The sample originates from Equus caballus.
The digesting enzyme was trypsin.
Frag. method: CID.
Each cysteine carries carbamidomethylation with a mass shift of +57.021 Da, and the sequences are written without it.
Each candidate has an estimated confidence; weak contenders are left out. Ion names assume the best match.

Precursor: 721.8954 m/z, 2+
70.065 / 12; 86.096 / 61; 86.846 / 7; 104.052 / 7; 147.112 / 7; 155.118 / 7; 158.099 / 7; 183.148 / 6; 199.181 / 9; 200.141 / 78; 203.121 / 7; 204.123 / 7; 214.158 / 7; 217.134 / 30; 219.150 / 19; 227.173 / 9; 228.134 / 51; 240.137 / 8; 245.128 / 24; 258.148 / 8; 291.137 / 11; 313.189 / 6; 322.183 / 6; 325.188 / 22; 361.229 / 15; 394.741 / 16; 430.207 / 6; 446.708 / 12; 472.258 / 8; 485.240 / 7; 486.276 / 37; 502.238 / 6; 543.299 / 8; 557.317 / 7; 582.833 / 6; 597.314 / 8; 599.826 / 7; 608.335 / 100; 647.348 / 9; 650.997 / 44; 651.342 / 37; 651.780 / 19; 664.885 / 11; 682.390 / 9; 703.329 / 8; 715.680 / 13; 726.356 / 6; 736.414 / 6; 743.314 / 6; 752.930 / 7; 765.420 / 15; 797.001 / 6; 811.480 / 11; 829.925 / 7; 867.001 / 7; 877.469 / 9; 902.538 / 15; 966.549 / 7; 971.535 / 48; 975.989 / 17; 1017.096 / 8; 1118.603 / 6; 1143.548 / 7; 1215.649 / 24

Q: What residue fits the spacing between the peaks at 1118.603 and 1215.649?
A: For a gap of 97.046, the match is proline (P), with residue mass 97.053.

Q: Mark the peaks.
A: 70.065 = imm. P, 86.096 = imm. L/I, 147.112 = y1, 200.141 = a2, 217.134 = internal PF-CO, 228.134 = b2, 245.128 = internal PF, 325.188 = b3, 472.258 = b4, 486.276 = y8 2+, 599.826 = y10-NH3 2+, 608.335 = y10 2+, 647.348 = y5, 664.885 = y11 2+, 682.390 = b6, 726.356 = internal PLNCQL, 971.535 = y8, 1118.603 = y9, 1215.649 = y10

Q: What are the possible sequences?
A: NLPFPLNCQLVK, 99%

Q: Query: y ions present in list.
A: y1, y5, y8, y9, y10 and y11.

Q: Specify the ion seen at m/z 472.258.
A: The peak at m/z 472.258 belongs to b4, i.e. the first 4 residues (NLPF), charge 1+.

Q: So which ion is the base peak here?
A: The ion at m/z 608.335 is y10 2+, corresponding to the last 10 residues (PFPLNCQLVK), charge 2+.

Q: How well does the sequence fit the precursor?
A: From the calculated m/z, 721.8949, an error of +0.8 ppm follows.